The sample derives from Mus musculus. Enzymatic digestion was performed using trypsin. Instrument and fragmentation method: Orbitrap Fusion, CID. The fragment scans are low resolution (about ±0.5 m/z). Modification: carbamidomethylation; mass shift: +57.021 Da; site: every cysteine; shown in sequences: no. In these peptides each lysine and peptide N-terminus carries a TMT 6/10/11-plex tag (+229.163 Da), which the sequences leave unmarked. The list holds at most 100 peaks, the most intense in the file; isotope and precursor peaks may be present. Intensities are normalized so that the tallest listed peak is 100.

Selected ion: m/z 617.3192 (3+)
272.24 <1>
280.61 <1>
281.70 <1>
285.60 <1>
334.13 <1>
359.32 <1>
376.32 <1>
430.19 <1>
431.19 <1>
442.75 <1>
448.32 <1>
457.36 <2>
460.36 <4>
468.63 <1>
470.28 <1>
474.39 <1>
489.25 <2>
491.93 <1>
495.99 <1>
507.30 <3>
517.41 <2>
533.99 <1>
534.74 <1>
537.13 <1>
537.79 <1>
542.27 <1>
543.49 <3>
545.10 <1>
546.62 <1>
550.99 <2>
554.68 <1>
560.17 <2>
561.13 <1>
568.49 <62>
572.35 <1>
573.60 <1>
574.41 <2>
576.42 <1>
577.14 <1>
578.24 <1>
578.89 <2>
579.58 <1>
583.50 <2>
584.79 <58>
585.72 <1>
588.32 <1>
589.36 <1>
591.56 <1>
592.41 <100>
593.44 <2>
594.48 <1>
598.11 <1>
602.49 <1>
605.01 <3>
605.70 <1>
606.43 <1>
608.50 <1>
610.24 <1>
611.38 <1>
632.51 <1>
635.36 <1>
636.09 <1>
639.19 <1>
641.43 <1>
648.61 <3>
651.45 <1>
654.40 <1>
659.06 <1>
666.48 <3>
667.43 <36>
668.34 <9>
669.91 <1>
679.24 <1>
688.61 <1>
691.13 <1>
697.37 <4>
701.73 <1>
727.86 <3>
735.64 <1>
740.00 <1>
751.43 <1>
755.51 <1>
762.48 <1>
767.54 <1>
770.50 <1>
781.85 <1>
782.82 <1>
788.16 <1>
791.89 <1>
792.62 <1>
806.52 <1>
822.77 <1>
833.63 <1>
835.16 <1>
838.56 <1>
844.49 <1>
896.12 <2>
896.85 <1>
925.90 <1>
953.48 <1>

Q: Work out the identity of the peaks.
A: y11^2+ 592.41, p-H3PO4^3+ 584.79, b4 or b10^2+ 667.43, y9^2+ 460.36, y11-H3PO4^2+ 543.49, y11-H2O^2+ 583.50

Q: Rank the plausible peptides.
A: {"QVPLPS(+79.97)PSSMSAALR": 0.85, "QVPLPSPS(+79.97)SMSAALR": 0.05}

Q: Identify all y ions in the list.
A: y9 and y11.

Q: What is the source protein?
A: Double C2-like domain-containing protein alpha (Doc2a, Q7TNF0), residues 221 to 235.

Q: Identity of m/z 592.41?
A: Identity of m/z 592.41: y11^2+ - the last 11 residues (PSPSSMSAALR), charge 2+.